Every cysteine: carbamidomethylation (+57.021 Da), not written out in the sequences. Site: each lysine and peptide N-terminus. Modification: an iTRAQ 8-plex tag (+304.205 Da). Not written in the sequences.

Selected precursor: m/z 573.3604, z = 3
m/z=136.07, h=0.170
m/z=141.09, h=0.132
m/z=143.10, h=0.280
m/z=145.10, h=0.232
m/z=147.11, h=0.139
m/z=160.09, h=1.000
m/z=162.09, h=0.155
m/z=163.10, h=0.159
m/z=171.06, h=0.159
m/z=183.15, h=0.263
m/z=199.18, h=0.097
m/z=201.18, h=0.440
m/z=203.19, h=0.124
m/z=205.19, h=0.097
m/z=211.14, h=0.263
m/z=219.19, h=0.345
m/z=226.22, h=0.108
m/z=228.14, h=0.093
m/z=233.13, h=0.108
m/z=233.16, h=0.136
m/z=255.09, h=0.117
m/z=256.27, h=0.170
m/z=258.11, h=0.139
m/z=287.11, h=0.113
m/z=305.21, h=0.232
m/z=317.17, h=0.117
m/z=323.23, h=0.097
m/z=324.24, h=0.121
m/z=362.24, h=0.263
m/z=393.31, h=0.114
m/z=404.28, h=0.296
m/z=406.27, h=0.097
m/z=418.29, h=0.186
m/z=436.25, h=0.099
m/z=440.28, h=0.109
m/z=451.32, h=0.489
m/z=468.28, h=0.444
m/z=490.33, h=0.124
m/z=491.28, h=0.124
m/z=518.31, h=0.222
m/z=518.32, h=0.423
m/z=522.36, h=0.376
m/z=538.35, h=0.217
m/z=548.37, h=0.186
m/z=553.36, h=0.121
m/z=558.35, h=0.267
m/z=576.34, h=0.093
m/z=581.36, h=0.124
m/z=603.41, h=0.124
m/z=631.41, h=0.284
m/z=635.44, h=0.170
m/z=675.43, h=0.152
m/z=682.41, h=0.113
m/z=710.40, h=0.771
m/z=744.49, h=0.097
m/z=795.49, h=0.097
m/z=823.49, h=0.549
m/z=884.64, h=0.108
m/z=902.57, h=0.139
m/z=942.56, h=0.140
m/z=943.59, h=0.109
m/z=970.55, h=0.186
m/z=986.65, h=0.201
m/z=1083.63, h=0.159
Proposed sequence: YLELFLLAK
Chance of being right: 99%
Modified residues: only the fixed ones
Error: -2.7 ppm
Bond coverage: 8 of 8
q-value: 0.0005
From protein: Myb-binding protein 1A (Mybbp1a, Q7TPV4)
Protein positions: 212-220
Order not shown by the fragments: none
What each peak is: [(136.07, "imm. Y"), (305.21, "whole tag"), (440.28, "a1"), (451.32, "y1"), (468.28, "b1"), (522.36, "y2"), (553.36, "a2"), (581.36, "b2"), (635.44, "y3"), (682.41, "a3"), (710.40, "b3"), (823.49, "b4"), (970.55, "b5"), (1083.63, "b6")]

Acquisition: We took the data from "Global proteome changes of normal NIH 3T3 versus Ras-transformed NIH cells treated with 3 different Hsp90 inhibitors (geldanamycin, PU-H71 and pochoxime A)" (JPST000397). Organism: Mus musculus. Conditions of this sample: material: cultured fibroblast cells; time: 24 h treatment; medium: DMEM with 10% fetal bovine serum; mixed in run: normal NIH-3T3 and Ras-transformed NIH-3T3 cells treated with vehicle (DMSO), geldanamycin, PU-H71 or pochoxime A. The protein sample was treated with trypsin for digestion. For these measurements the instrument was TripleTOF 5600.